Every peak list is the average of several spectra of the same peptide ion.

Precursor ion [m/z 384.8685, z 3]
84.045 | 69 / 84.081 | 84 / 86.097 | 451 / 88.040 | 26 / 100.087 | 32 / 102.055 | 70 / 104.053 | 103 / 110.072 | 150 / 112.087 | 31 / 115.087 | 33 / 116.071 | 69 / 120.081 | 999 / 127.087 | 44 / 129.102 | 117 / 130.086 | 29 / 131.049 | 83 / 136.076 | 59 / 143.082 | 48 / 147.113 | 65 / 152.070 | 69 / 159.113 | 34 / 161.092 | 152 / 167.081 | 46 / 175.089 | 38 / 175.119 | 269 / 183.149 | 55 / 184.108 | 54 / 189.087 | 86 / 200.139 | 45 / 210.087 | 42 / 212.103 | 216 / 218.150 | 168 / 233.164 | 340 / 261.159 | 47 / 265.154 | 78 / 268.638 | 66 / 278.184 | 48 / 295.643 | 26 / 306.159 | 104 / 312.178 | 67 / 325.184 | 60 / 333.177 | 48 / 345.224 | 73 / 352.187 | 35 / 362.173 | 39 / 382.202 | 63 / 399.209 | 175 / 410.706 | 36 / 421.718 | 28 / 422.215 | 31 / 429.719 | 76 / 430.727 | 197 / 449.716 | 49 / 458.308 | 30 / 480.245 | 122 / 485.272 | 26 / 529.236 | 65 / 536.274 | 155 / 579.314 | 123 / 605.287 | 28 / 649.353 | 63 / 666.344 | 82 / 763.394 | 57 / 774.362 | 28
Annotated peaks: 175.119 y1, 312.178 y2, 399.209 y3, 536.274 y4, 268.638 y4++, 649.353 y5, 325.184 y5++, 763.394 y6, 382.202 y6++, 430.727 y7++, 421.718 y7-H2O++, 422.215 y7-NH3++, 265.154 a2, 184.108 internal PN-CO, 212.103 internal PN, 86.097 Imm-L/I, 110.072 Imm-H, 112.087 Imm-R-NH3, 120.081 Imm-F
Peptide candidates:
1) FL[Dioxidation]PNLHSHR: secure, 99%
Modifications: dioxidation on L2; Formula: C51H77N17O14; Theoretical neutral mass: 1151.5836 Da; Backbone bonds with an ion: 7 of 8; From protein: Large ribosomal subunit protein bL28 (rpmB, P0A7M2); Residues whose order the peaks leave open: F1-L2

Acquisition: Sample organism: Escherichia coli. The method of fragmentation was HCD.